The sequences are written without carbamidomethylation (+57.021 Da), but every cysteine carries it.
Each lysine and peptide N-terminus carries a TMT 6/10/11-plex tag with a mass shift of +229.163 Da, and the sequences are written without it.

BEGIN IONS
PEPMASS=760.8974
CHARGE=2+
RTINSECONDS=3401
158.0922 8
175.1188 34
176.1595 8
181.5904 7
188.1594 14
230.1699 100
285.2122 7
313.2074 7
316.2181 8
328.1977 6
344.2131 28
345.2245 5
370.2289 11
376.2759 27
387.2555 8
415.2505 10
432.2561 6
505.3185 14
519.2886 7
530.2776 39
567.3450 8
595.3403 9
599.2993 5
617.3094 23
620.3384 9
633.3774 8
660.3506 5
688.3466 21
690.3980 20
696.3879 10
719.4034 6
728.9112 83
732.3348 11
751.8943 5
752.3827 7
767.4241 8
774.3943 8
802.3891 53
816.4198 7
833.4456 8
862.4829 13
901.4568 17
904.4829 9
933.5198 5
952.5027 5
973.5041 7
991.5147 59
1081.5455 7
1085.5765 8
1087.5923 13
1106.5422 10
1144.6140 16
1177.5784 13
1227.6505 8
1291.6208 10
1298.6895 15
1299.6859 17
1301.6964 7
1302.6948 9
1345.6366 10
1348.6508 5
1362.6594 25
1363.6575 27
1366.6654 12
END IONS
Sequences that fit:
1) NADSANVTSSGIR - 99%
Mods: only the fixed ones
Monoisotopic mass: 1519.7793 Da
Precursor mass error: +0.6 ppm
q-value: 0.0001
Order taken from the database: G11-I12
Ion assignments: 158.0922 (y1-NH3) | 175.1188 (y1) | 230.1699 (intact tag) | 316.2181 (a1) | 328.1977 (y3-NH3) | 344.2131 (b1) | 345.2245 (y3) | 387.2555 (a2) | 415.2505 (b2) | 432.2561 (y4) | 519.2886 (y5) | 530.2776 (b3) | 599.2993 (b4-H2O) | 617.3094 (b4) | 620.3384 (y6) | 660.3506 (a5) | 688.3466 (b5) | 719.4034 (y7) | 751.8943 (precursor-H2O++) | 752.3827 (precursor-NH3++) | 774.3943 (a6) | 802.3891 (b6) | 816.4198 (y8-NH3) | 833.4456 (y8) | 901.4568 (b7) | 904.4829 (y9) | 973.5041 (y10-H2O) | 991.5147 (y10) | 1106.5422 (y11) | 1177.5784 (y12)
Likely also present: M(+15.99)GPGATAGGAEK, 2+, precursor 760.91. Ions: 376.2759 (y1) | 505.3185 (y2) | 633.3774 (y4) | 690.3980 (y5) | 862.4829 (y7) | 933.5198 (y8) | 1087.5923 (y10) | 1144.6140 (y11)

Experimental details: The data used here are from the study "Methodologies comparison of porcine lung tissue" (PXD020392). Sample origin: Sus scrofa domesticus. Sample details: material: lung tissue; tmt mix: control and hydrogen sulfide inhalation lung samples; fraction: fraction 4. Enzymatic digestion was performed using trypsin. Measured on Orbitrap Fusion Lumos (HCD).